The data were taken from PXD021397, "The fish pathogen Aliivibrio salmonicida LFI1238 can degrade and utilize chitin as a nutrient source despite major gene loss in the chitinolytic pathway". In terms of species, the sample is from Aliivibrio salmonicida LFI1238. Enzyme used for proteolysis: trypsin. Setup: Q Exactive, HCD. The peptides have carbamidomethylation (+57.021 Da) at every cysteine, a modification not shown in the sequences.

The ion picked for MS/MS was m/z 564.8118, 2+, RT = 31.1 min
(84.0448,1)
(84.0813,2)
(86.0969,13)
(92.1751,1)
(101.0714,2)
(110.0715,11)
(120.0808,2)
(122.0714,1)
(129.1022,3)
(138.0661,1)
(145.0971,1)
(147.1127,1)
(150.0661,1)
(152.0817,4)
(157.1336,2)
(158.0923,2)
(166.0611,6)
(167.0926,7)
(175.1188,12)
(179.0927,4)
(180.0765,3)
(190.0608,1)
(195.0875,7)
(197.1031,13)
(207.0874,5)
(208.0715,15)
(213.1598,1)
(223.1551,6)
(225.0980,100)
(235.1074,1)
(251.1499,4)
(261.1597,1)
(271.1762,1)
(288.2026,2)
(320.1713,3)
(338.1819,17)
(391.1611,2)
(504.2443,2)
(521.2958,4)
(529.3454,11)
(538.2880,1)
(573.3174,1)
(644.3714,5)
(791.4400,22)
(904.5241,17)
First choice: SHIFDQLLR
Confidence: near certain, 99%
Calculated mass: 1127.6087 Da
Precursor error: +0.3 ppm
Precursor neutral mass: 1127.609 Da
Annotation:
(84.0448,1) (immonium Q-NH3)
(84.0813,2) (unknown)
(86.0969,13) (immonium L/I)
(92.1751,1) (unknown)
(101.0714,2) (immonium Q)
(110.0715,11) (immonium H)
(120.0808,2) (immonium F)
(122.0714,1) (unknown)
(129.1022,3) (unknown)
(138.0661,1) (unknown)
(145.0971,1) (unknown)
(147.1127,1) (unknown)
(150.0661,1) (unknown)
(152.0817,4) (unknown)
(157.1336,2) (unknown)
(158.0923,2) (y1-NH3)
(166.0611,6) (unknown)
(167.0926,7) (unknown)
(175.1188,12) (y1)
(179.0927,4) (unknown)
(180.0765,3) (unknown)
(190.0608,1) (unknown)
(195.0875,7) (unknown)
(197.1031,13) (a2)
(207.0874,5) (b2-H2O)
(208.0715,15) (unknown)
(213.1598,1) (unknown)
(223.1551,6) (internal HI-CO)
(225.0980,100) (b2)
(235.1074,1) (unknown)
(251.1499,4) (internal HI)
(261.1597,1) (internal IF)
(271.1762,1) (y2-NH3)
(288.2026,2) (y2)
(320.1713,3) (b3-H2O)
(338.1819,17) (b3)
(391.1611,2) (internal FDQ)
(504.2443,2) (internal IFDQ)
(521.2958,4) (y8++)
(529.3454,11) (y4)
(538.2880,1) (unknown)
(573.3174,1) (unknown)
(644.3714,5) (y5)
(791.4400,22) (y6)
(904.5241,17) (y7)